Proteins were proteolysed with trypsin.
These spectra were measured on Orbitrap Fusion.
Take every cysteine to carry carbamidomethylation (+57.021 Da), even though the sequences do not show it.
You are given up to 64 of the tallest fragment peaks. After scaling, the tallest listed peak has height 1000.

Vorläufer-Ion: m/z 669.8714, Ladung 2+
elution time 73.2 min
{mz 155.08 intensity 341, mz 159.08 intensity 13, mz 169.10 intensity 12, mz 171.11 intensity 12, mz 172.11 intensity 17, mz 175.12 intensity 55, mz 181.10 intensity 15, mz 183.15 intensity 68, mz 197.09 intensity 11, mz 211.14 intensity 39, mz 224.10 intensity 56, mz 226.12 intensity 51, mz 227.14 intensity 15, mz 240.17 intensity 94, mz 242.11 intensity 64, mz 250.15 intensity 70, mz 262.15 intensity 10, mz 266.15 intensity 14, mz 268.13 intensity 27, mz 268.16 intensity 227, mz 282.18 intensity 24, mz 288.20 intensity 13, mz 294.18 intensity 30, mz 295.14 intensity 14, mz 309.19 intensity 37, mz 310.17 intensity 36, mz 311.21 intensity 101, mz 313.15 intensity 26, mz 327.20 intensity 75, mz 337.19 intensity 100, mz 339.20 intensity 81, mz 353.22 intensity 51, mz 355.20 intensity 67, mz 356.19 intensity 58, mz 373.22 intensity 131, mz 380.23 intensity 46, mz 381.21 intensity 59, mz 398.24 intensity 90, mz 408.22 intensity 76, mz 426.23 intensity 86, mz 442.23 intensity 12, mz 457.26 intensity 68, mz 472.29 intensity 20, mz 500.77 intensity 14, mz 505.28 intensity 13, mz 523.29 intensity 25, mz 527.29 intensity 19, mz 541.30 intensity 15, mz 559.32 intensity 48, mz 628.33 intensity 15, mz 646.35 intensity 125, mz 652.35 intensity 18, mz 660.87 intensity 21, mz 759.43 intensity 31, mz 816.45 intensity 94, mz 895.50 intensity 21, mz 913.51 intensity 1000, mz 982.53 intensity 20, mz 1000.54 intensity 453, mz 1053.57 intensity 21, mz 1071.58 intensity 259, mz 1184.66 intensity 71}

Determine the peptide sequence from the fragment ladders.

The precursor ion at m/z 669.8714 carries charge 2+, so its neutral mass is 1337.728 Da.

Beginning at water plus a proton (19.018), read the y ions from the C-terminus:
y1 175.12: +156.10 = R
y3 373.22: +198.10 = a gap that may be P + T (this step gives no order)
y4 472.29: +99.07 = V
y5 559.32: +87.03 = S
y6 646.35: +87.03 = S
y7 759.43: +113.08 = L/I
y8 816.45: +57.02 = G
y9 913.51: +97.06 = P
y10 1000.54: +87.03 = S
y11 1071.58: +71.04 = A
y12 1184.66: +113.08 = L/I
What is left from the last y ion to MH+: 154.08 = a gap that may be G + P (this step gives no order)

The b series goes from the N-terminus, and its starting value is a proton (1.007):
b2 155.08: +154.07 = a gap that may be G + P (this step gives no order)
b3 268.16: +113.08 = L/I
b4 339.20: +71.04 = A
b5 426.23: +87.03 = S
b6 523.29: +97.06 = P

From these steps alone: [154.07]LASPGLSSV[198.10]R. Leu and Ile weigh the same, so both are written L.

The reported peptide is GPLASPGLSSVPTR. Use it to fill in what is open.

The gap of 154.07 is GP, calculated 154.074.
The gap of 198.10 is PT, calculated 198.100.
Peptide mass: 1337.730 Da (calculated).

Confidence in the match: almost certain
Marked peaks: b(2) 155.08; int. AS 159.08; int. GL 171.11; y(1) 175.12; int. PL-CO 183.15; int. PL 211.14; int. SPG-H2O 224.10; a(3) 240.17; int. SPG 242.11; b(3)-H2O 250.15; b(3) 268.16; int. PLA 282.18; a(4) 311.21; int. ASPG 313.15; b(4) 339.20; int. SPGL 355.20; y(3)-NH3 356.19; y(3) 373.22; a(5) 398.24; b(5)-H2O 408.22; b(5) 426.23; int. PGLSS 442.23; y(9)++ 457.26; y(4) 472.29; y(10)++ 500.77; b(6)-H2O 505.28; b(6) 523.29; y(11)-H2O++ 527.29; int. PGLSSV 541.30; y(5) 559.32; y(6)-H2O 628.33; y(6) 646.35; p-H2O++ 660.87; y(7) 759.43; y(8) 816.45; y(9)-H2O 895.50; y(9) 913.51; y(10)-H2O 982.53; y(10) 1000.54; y(11)-H2O 1053.57; y(11) 1071.58; y(12) 1184.66